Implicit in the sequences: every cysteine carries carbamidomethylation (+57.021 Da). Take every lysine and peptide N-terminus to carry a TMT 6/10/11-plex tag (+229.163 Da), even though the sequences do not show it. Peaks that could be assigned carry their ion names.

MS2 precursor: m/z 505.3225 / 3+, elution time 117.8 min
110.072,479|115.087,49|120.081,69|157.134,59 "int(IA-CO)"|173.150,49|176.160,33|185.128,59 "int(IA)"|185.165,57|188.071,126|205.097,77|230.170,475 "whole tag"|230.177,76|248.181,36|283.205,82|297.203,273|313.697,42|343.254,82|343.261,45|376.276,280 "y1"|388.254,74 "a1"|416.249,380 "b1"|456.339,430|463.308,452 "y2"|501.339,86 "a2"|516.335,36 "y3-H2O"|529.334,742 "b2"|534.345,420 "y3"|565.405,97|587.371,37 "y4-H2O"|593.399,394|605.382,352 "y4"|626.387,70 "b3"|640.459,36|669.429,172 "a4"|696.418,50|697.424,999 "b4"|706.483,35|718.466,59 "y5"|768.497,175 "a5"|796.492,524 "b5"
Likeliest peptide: WLPAVIAASK
Probability: 0.99
Could also be: n/a
Formula: C67[13C]8H122N14[15N]2O16
Error: +1.5 ppm
Backbone bonds with an ion: 9 of 9
Source protein: Ubiquitin-like modifier-activating enzyme ATG7 (ATG7, O95352)
Location: 482-491
Stretches of unproven order: none

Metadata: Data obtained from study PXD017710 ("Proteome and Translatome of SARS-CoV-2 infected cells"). The sample originates from Homo sapiens. Experimental condition: run type: fraction series; material: cells; fraction: 8. Digestion protease: trypsin. Fragmentation: HCD; instrument: Q Exactive HF.